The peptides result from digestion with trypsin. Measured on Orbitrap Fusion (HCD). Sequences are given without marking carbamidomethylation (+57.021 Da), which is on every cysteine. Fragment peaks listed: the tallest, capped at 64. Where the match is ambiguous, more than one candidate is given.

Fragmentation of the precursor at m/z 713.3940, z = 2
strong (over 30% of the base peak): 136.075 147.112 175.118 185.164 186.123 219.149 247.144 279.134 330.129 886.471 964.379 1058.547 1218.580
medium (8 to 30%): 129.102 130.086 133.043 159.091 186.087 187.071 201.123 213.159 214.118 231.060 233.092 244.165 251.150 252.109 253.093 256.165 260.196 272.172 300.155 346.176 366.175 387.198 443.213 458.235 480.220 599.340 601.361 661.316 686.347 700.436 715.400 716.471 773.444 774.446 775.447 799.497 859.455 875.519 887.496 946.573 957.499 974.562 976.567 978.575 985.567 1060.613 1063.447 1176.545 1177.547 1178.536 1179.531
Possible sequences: {"IDHNFVVVNAGLK": 0.99}
Modifications: none
Share of listed intensity explained: 17%
Cleavages seen: 8 of 12
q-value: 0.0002
Labelled peaks: [(147.112, "y1 +K"), (260.196, "y2 +L"), (601.361, "y6"), (700.436, "y7 +V"), (799.497, "y8 +V"), (946.573, "y9 +F"), (1060.613, "y10 +N"), (599.340, "y11(2+) +H"), (366.175, "b3 +IDH"), (480.220, "b4 +N"), (129.102, "y1-H2O"), (130.086, "y1-NH3"), (201.123, "a2")]